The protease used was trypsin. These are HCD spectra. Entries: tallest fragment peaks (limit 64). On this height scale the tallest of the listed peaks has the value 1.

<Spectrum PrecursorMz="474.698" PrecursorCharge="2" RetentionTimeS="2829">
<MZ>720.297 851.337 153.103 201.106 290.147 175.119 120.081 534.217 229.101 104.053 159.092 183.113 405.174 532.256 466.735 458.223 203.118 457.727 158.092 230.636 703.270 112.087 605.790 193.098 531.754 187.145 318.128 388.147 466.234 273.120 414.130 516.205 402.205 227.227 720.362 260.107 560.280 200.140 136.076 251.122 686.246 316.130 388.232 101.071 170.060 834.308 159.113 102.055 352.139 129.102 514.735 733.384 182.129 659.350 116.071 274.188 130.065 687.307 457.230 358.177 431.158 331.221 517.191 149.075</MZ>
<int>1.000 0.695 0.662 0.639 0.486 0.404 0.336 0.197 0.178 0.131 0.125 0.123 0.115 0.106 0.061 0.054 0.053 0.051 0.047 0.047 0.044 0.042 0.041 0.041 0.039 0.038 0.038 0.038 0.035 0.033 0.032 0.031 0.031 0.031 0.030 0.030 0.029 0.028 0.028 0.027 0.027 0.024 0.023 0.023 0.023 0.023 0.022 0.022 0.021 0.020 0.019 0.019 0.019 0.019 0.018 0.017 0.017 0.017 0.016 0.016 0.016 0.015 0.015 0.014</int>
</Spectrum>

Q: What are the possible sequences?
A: PMWEDDR
Reliability: 99%

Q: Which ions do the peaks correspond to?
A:
- Imm-E, 102.055
- Imm-M, 104.053
- Imm-R-NH3, 112.087
- y1-NH3, 158.092
- Imm-W, 159.092
- y1, 175.119
- a2, 201.106
- b2, 229.101
- y2-NH3, 273.120
- y2, 290.147
- internal WE, 316.130
- internal MW, 318.128
- y5-NH3^2, 352.139
- y3-NH3, 388.147
- y3, 405.174
- internal WED, 431.158
- y4-H2O, 516.205
- y4-NH3, 517.191
- y4, 534.217
- y5-NH3, 703.270
- y5, 720.297
- y6-NH3, 834.308
- y6, 851.337

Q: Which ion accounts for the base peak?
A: Peak m/z 720.297 -> y5: the last 5 residues (WEDDR), charge 1+.

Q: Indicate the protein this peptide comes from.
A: Eukaryotic translation initiation factor 4E family member 1c isoform X1 (eif4e1c, A0AC58H109), residues 113 to 119.

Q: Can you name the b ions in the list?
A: b2.

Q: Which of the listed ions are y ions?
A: y1, y2, y3, y4, y5 and y6.